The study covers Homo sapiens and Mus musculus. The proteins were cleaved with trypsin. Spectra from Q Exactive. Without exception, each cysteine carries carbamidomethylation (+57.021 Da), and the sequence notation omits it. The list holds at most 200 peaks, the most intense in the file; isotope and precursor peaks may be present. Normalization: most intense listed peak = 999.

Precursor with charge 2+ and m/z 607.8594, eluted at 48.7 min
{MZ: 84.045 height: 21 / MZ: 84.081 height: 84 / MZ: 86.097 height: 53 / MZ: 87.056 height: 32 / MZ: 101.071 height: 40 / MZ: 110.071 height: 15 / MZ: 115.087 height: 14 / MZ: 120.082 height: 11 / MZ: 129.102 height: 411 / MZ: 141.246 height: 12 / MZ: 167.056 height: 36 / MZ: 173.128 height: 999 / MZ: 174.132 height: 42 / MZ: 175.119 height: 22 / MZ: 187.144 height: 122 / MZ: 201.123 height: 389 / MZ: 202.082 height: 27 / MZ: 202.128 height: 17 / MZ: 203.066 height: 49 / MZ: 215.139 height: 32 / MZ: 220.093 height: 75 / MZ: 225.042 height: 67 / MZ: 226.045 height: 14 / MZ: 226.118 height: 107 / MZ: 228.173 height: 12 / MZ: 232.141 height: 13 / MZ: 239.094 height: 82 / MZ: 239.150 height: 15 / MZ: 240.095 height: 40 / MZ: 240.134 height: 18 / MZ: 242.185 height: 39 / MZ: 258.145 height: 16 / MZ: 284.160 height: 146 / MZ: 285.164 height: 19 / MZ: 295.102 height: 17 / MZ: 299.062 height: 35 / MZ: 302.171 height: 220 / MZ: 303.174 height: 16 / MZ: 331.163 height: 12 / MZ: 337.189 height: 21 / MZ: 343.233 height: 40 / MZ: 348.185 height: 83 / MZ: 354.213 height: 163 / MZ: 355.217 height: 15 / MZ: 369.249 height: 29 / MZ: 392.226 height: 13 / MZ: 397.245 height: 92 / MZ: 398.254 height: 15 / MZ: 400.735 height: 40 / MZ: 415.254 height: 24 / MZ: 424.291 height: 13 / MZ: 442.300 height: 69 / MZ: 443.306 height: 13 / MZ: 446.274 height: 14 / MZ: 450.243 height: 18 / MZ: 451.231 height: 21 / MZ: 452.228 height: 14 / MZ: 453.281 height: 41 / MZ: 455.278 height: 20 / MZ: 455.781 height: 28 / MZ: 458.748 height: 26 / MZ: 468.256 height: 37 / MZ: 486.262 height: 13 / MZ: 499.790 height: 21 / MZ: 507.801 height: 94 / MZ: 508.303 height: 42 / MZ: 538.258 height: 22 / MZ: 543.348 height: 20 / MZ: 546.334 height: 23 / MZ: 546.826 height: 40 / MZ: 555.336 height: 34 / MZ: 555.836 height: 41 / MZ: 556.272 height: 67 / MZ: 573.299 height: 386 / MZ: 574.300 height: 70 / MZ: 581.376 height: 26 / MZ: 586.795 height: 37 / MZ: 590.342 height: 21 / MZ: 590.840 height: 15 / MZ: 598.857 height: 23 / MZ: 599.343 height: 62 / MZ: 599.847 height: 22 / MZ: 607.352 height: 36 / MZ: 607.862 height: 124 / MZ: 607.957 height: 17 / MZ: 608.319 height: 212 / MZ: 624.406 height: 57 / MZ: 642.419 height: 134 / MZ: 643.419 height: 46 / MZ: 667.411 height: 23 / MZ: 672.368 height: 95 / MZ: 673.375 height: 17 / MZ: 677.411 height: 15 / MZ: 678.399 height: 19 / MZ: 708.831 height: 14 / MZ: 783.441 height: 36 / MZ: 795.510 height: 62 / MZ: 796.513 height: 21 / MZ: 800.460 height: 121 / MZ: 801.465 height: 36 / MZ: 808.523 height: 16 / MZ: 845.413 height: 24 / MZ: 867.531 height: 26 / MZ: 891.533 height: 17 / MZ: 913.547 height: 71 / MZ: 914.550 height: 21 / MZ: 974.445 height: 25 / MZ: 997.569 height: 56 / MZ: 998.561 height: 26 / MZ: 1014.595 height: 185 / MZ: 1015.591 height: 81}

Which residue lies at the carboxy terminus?
Serine (S).

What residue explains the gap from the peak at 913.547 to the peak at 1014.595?
Gap of 101.048 observed, consistent with residue mass 101.048 for threonine (T).

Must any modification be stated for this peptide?
The answer is no.

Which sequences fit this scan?
1) TVTIKVPQKNS (prob. 0.99)

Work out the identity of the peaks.
immonium Q-NH3 84.045, immonium K-NH3 84.081, immonium L/I 86.097, immonium N 87.056, immonium Q 101.071, a2+ 173.128, a2+ isotope 174.132, int(TI-CO) 187.144, b2+ 201.123, y2-H2O+ 202.082, b2+ isotope 202.128, y2-NH3+ 203.066, int(TI) 215.139, y2+ 220.093, int(PQ) 226.118, int(KV) 228.173, int(IK) 242.185, b3-H2O+ 284.160, b3-H2O+ isotope 285.164, b3+ 302.171, b3+ isotope 303.174, y3-NH3+ 331.163, int(TIK) 343.233, y3+ 348.185, int(PQK) 354.213, int(PQK) isotope 355.217, y7-NH3++ 392.226, b4-H2O+ 397.245, y7++ 400.735, b4+ 415.254, int(VTIK) 442.300, int(VTIK) isotope 443.306, int(KVPQ) 453.281, int(PQKN) 468.256, y9++ 507.801, y9++ isotope 508.303, b5+ 543.348, b10-H2O++ 546.334, b10-NH3++ 546.826, b10++ 555.336, b10++ isotope 555.836, y5-NH3+ 556.272, y5+ 573.299, y5+ isotope 574.300, prec-H2O++ 598.857, prec-NH3++ 599.343, prec-NH3++ isotope 599.847, prec++ 607.862, b6-H2O+ 624.406, b6+ 642.419, b6+ isotope 643.419, y6+ 672.368, y6+ isotope 673.375, y7-NH3+ 783.441, y7+ 800.460, y7+ isotope 801.465, b8+ 867.531, y8+ 913.547, y8+ isotope 914.550, y9-NH3+ 997.569, y9+ 1014.595, y9+ isotope 1015.591

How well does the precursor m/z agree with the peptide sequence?
m/z (calc) = 607.8588; error = +1.0 ppm.

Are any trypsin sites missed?
2: after K5 and K9.